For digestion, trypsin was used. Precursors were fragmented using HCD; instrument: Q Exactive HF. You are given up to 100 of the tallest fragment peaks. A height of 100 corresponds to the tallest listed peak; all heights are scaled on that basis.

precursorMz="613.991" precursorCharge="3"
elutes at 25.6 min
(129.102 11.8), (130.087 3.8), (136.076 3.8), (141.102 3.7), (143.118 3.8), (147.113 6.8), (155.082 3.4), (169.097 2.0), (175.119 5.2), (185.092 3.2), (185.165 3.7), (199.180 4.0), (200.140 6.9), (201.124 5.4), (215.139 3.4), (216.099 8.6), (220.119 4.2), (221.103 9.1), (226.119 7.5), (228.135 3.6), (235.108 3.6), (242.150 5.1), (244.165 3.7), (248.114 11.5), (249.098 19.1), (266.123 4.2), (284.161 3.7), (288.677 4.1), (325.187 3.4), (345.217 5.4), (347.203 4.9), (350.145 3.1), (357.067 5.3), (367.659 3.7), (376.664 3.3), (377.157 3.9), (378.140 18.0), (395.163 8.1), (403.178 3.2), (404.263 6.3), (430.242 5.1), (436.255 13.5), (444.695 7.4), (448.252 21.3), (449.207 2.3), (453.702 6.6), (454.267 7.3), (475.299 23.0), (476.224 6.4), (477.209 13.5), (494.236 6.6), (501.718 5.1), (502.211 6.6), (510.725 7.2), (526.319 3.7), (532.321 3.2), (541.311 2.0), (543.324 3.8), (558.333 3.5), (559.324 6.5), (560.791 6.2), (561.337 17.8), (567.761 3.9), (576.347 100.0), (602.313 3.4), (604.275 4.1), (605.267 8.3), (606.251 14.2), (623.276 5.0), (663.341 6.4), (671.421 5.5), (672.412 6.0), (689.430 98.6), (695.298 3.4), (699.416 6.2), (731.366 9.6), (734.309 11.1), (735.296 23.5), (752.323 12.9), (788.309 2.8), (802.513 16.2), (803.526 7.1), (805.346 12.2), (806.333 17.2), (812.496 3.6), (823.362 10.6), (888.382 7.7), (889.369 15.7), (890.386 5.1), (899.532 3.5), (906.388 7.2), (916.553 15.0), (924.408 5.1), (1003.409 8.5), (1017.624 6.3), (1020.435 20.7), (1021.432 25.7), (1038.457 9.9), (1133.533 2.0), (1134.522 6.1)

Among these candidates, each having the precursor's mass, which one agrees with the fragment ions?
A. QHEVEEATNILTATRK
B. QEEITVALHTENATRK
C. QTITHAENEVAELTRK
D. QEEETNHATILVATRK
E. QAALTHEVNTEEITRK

(A)

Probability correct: 99%
Peaks accounted for: 147.11 -> y1, 404.26 -> y3, 475.30 -> y4, 576.35 -> y5, 288.68 -> y5²⁺, 689.43 -> y6, 345.22 -> y6²⁺, 802.51 -> y7, 916.55 -> y8, 266.12 -> b2, 395.16 -> b3, 494.24 -> b4, 623.28 -> b5, 752.32 -> b6, 376.66 -> b6²⁺, 823.36 -> b7, 924.41 -> b8, 1038.46 -> b9, 129.10 -> y1-H2O, 130.09 -> y1-NH3, 558.33 -> y5-H2O, 559.32 -> y5-NH3, 671.42 -> y6-H2O, 672.41 -> y6-NH3, 899.53 -> y8-NH3, 248.11 -> b2-H2O, 249.10 -> b2-NH3, 377.16 -> b3-H2O, 378.14 -> b3-NH3, 476.22 -> b4-H2O, 477.21 -> b4-NH3, 605.27 -> b5-H2O, 606.25 -> b5-NH3, 734.31 -> b6-H2O, 735.30 -> b6-NH3, 367.66 -> b6-H2O²⁺, 805.35 -> b7-H2O, 806.33 -> b7-NH3, 403.18 -> b7-H2O²⁺, 906.39 -> b8-H2O, 453.70 -> b8-H2O²⁺, 1020.44 -> b9-H2O, 1021.43 -> b9-NH3, 510.73 -> b9-H2O²⁺, 1133.53 -> b10-H2O, 1134.52 -> b10-NH3, 567.76 -> b10-NH3²⁺, 200.14 -> int. NI-CO, 215.14 -> int. LT, 216.10 -> int. TN, 228.14 -> int. NI, 430.24 -> int. TATR